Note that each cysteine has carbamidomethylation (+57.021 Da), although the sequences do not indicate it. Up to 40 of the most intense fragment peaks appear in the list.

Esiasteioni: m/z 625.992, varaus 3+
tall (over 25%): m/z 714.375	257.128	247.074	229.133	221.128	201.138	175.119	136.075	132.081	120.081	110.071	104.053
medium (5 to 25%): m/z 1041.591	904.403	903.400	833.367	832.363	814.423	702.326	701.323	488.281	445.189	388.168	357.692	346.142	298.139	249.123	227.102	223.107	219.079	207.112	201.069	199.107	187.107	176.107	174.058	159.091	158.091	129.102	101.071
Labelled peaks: 110.071 [H immonium], 120.081 [F immonium], 136.075 [Y immonium], 158.091 [y1-NH3], 175.119 [y1], 199.107 [int(PE-CO)], 221.128 [a2], 227.102 [int(PE)], 249.123 [b2], 298.139 [int(PEA)], 357.692 [y6 2+], 488.281 [y4], 714.375 [y6], 814.423 [y14 2+], 1041.591 [y9]
Rank 1: TFAYTNHTLLPEALER
Estimated confidence: strong, 90%
Alternative assignments: none
Modifications: none
Chemical formula: C85H130N22O26
Calculated monoisotopic mass: 1874.9527 Da
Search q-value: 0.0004
Protein's organism: Brugia malayi
Residues whose order the peaks leave open: T1-F2, A3-H7, T8-L10, P11-E12, A13-E15
Likely co-fragmented peptide: MDVAMFESYR, charge 2, m/z 624.77; its peaks: 247.074 [b2], 346.142 [b3], 701.323 [y5], 832.363 [y6], 903.400 [y7]

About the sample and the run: Species: Brugia malayi. Sample details: material: microfilariae; time: microfilariae; treatment: PNGase F deglycosylation in 18O water; extract: total tryptic peptides (no enrichment). Protease for the digest: trypsin. Mass spectrometer: Q Exactive. Fragmentation method: HCD.